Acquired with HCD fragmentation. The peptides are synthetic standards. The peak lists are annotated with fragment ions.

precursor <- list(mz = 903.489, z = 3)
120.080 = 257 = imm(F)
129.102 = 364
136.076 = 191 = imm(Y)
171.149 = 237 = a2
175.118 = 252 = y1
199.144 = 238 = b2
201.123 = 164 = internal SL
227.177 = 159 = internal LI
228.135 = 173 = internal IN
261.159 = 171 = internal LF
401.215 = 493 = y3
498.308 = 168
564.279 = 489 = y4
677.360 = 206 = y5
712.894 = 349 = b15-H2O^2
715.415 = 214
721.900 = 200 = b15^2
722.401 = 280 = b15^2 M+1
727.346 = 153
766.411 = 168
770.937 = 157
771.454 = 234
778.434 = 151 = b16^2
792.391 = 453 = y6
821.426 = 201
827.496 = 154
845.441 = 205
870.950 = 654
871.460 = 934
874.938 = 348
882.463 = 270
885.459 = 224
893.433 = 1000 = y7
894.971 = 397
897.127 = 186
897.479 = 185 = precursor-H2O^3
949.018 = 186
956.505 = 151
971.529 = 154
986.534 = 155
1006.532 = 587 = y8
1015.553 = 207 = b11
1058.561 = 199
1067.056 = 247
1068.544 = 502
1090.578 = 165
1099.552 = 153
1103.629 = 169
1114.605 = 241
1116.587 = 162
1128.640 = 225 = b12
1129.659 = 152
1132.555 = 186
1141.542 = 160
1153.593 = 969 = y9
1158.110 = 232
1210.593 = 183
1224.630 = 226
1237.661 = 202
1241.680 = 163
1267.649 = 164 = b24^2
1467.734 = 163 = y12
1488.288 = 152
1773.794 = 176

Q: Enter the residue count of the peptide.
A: It has 25 residues.

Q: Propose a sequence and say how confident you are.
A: VVGESGLGKSTLINSLFLTDLYPER (0.99)

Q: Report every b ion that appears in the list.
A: b2, b11, b12, b15, b16 and b24.

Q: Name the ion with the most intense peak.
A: m/z 893.433 = y7; the last 7 residues (TDLYPER), charge 1+.

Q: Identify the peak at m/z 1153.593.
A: m/z 1153.593 corresponds to y9, i.e. the last 9 residues (FLTDLYPER), charge 1+.